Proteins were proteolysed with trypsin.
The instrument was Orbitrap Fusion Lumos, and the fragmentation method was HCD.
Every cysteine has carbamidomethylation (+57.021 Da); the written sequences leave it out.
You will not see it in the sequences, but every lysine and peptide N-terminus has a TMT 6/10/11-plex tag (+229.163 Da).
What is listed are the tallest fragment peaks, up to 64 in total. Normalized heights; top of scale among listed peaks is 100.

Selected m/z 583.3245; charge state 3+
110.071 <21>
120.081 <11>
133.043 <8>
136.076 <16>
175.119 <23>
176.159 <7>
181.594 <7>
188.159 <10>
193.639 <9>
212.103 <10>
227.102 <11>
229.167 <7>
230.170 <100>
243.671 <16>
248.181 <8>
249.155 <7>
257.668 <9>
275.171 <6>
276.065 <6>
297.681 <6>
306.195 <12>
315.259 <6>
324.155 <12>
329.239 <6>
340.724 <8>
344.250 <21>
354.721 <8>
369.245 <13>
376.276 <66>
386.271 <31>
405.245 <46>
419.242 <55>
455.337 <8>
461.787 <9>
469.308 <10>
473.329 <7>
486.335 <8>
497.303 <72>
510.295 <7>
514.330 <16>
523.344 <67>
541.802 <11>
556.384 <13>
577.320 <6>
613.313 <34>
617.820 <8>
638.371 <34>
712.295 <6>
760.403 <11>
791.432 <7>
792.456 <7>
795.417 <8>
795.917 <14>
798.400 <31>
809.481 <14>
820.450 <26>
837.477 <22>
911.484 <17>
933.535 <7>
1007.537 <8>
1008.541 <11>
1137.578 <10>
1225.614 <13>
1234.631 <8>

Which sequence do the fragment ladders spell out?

Precursor m/z 583.3245, charge 3+, neutral mass 1746.952 Da.

y series read C-terminus first; origin at water plus a proton (19.018):
y1 376.276: +357.258 = K(+229.16)
y2 523.344: +147.068 = F
y3 638.371: +115.027 = D
y4 798.400: +160.029 = C(+57.02)
y5 911.484: +113.084 = L/I
y7 1137.578: +226.094 = possibly E + P (order not shown)
y8 1234.631: +97.053 = P
Taking the last y ion from MH+ leaves 513.33 = possibly Q + R, after taking off the terminal +229.16 (order not shown)

Stepping through the b ions from the N-terminus, beginning from a proton (1.007):
b1 386.271: +385.264 = R with the terminal +229.16
b2 514.330: +128.059 = Q
b? 837.477: +323.147 = possibly H + W (order not shown)
b? 1225.614: +388.137 = an unassigned stretch
Taking water and the last b ion from MH+ leaves 504.33 = possibly F + K(+229.16) (order not shown)

So far the sequence reads RQP(226.094 Da)LCDFK, with masses in place of the unread parts. Mass does not tell L from I, so L stands for either.

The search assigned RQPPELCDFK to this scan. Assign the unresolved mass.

226.094: PE, 226.095 by calculation
Its calculated mass is 1746.949 Da, and the precursor gives 1746.952.

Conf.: 0.99
Explained peaks:
y1	376.276
y2	523.344
y3	638.371
y4	798.400
y5	911.484
y7	1137.578
y8	1234.631
y8^2+	617.820
b1	386.271
b1^2+	193.639
b2	514.330
b2^2+	257.668
b3^2+	306.195
b4^2+	354.721
b5	837.477
b5^2+	419.242
b8	1225.614
b8^2+	613.313
b2-NH3	497.303
b2-NH3^2+	249.155
b3-NH3^2+	297.681
b5-NH3	820.450
b6-NH3	933.535
a2	486.335
a5	809.481
prec-H2O^3+	577.320
int PE	227.102
int CD	276.065
int PPE	324.155
int PPELCD	712.295
immonium F	120.081
immonium C(cam)	133.043
whole tag	230.170